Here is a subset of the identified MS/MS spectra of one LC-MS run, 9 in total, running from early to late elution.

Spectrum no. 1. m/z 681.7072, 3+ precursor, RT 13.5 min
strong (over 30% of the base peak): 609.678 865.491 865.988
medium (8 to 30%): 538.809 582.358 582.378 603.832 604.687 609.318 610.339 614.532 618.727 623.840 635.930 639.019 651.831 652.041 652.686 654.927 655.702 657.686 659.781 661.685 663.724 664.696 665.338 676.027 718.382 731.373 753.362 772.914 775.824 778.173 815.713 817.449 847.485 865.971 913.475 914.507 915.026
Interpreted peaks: 538.809 is y11^2 | 582.358 is y6 | 609.678 is y18^3 | 676.027 is parent-NH3^3 | 731.373 is b14^2 | 847.485 is y9 | 865.491 is y17^2 | 865.988 is y17^2+i | 913.475 is b18^2
Top candidate: (+42.01)-SSPPEGKLETKAGHPPAVKA
Probability: 90%

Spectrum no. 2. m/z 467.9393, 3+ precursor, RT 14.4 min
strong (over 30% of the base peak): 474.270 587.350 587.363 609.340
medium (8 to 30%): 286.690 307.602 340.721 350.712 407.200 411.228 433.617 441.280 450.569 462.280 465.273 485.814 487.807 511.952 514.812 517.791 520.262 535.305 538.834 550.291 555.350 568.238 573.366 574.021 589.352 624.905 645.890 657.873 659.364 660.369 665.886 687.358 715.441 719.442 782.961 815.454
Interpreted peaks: 474.270 is y4 | 587.350 is y5 | 609.340 is y11^2 | 659.364 is a7 | 665.886 is y12^2 | 687.358 is b7 | 715.441 is y6 | 815.454 is b8
Top candidate: ALARSGMKIGRIE
Probability: 90%

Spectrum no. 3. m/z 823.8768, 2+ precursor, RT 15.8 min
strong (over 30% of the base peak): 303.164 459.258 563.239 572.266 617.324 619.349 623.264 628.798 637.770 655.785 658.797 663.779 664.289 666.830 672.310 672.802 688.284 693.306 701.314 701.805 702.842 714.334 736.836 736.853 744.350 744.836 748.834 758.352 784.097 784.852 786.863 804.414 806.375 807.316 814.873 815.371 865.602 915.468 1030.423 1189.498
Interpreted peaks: 303.164 is y4 | 459.258 is y6 | 617.324 is y8 | 623.264 is b13^2 | 663.779 is b14-H2O^2 | 664.289 is b14-NH3^2 | 672.802 is b14^2 | 701.314 is b15^2 | 736.836 is y16^2 | 748.834 is b16-H2O^2 | 814.873 is parent-H2O^2 | 815.371 is parent-NH3^2 | 1030.423 is b10
Top candidate: SSSSSFRGSM(+15.99)GTGVGLGG
Probability: 90%

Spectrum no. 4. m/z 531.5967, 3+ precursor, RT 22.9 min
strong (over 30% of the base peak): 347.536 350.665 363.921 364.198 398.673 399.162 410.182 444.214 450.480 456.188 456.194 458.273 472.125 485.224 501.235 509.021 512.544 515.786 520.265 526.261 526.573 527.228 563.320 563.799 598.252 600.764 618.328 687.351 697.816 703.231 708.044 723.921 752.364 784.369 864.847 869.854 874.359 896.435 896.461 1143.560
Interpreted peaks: 399.162 is y4 | 456.188 is y5 | 527.228 is y6 | 598.252 is y7 | 784.369 is y9 | 896.461 is b7
Top candidate: KLQEYFSVAAGAGDH
Probability: 90%

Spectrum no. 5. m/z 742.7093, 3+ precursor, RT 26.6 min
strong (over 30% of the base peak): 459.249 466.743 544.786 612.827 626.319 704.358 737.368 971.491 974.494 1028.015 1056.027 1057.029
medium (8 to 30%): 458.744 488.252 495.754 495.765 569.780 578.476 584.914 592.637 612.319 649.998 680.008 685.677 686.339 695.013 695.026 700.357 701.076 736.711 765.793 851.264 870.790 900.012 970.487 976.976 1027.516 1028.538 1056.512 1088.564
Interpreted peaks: 466.743 is b8^2 | 488.252 is y8^2 | 544.786 is b10^2 | 569.780 is y9^2 | 626.319 is b11^2 | 736.711 is parent-H2O^3 | 971.491 is b9-H2O | 974.494 is b17^2 | 1027.516 is y17^2 | 1028.015 is y17^2+i | 1056.027 is b18^2 | 1088.564 is b10
Top candidate: TAPQHHLFGVYPSRLENYP
Probability: 90%

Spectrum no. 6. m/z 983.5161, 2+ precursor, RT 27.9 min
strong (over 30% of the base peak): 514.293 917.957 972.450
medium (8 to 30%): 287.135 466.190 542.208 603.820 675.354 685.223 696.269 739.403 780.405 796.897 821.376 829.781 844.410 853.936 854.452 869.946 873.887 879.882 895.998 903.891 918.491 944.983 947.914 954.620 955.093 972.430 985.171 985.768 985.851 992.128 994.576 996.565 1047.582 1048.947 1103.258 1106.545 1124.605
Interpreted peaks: 514.293 is b5 | 675.354 is b13^2 | 796.897 is b15^2 | 917.957 is b17^2 | 972.450 is y8 | 994.576 is b10
Top candidate: KAGEKPNGLVEPEQDLEL
Probability: 90%

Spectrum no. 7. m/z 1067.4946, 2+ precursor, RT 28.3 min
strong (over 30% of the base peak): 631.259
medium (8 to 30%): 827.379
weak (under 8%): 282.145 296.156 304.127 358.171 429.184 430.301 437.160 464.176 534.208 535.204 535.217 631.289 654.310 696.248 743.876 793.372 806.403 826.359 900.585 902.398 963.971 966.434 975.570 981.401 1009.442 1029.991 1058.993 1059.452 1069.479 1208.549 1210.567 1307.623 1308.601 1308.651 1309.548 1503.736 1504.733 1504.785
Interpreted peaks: 282.145 is internal-PPS | 437.160 is y4 | 534.208 is y5 | 631.259 is y6 | 827.379 is y8 | 1058.993 is parent-NH3^2 | 1208.549 is b12 | 1307.623 is b13 | 1503.736 is b15
Top candidate: VAPDPPSDDSQVVPVPPTDDS
Probability: 90%

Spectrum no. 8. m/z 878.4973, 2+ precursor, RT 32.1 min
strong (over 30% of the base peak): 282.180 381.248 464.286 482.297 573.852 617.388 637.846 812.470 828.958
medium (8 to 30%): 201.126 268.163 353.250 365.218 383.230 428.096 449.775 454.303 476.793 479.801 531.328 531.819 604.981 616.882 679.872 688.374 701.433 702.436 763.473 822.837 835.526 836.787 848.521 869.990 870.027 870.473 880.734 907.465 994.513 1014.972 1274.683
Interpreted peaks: 268.163 is b3 | 282.180 is internal-PAI | 381.248 is b4 | 383.230 is internal-PAIT | 454.303 is a5 | 464.286 is b5-H2O | 482.297 is b5 | 637.846 is y11^2 | 688.374 is y12^2 | 763.473 is b8 | 812.470 is b15^2 | 828.958 is y15^2 | 869.990 is parent-NH3^2 | 1274.683 is y11
Top candidate: VPAITPALSYNQRIVN
Probability: 90%

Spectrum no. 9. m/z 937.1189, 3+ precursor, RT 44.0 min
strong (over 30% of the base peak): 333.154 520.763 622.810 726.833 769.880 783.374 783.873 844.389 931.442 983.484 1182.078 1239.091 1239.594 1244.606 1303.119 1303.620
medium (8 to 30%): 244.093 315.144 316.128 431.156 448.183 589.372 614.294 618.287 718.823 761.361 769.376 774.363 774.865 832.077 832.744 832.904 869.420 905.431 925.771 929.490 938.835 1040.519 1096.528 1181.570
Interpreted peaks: 244.093 is internal-EN | 315.144 is y2-H2O | 316.128 is y2-NH3 | 333.154 is y2 | 431.156 is y3-NH3 | 448.183 is y3 | 589.372 is b5 | 614.294 is y10-NH3^2 | 618.287 is y5 | 622.810 is y10^2 | 726.833 is b13^2 | 774.363 is b14-H2O^2 | 774.865 is b14-NH3^2 | 783.374 is b14^2 | 783.873 is b14^2+i | 844.389 is y7 | 905.431 is b16^2 | 931.442 is parent-NH3^3 | 983.484 is b17^2 | 1096.528 is b19^2 | 1181.570 is b21^2 | 1239.091 is b22^2 | 1239.594 is b22^2+i | 1244.606 is y10 | 1303.119 is b23^2 | 1303.620 is b23^2+i
Top candidate: SKLLFTDDSDSENLPFRPEGLDQW
Probability: 90%

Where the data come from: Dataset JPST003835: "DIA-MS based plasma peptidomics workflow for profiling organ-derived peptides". Sample organism: Mus musculus. Sample details: material: pancreas; extract: endogenous peptide extract. No protease was used to prepare these peptides. The spectra were recorded on timsTOF HT.